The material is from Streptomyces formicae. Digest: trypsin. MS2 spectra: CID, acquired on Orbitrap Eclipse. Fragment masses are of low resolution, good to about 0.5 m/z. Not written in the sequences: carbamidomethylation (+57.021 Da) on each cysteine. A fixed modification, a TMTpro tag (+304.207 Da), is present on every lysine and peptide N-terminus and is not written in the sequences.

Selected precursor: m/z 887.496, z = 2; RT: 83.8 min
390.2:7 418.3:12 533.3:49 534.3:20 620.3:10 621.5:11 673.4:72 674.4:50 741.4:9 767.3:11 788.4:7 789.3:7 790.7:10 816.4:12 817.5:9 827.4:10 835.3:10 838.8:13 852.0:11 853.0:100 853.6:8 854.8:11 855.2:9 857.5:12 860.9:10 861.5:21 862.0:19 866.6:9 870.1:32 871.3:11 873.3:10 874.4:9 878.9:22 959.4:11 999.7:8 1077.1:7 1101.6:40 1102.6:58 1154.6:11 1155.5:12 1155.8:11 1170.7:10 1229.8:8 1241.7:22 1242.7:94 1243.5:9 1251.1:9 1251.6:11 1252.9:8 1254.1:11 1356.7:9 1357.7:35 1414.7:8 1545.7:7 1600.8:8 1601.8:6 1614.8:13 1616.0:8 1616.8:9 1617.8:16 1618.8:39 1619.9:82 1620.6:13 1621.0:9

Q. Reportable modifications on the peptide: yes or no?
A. None to report.

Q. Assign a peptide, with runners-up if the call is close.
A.
* LDSPVVADGAAIWR 0.99

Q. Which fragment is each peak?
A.
y6: 673.4
y11: 1154.6
y12: 1241.7
y12^2+: 621.5
y13: 1356.7
b1: 418.3
b2: 533.3
b3: 620.3
b5: 816.4
b8: 1101.6
b10: 1229.8
a1: 390.2
b2 iso1: 534.3

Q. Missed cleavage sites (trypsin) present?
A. The peptide contains none.

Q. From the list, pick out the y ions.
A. y6, y11, y12 and y13.

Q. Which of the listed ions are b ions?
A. b1, b2, b3, b5, b8 and b10.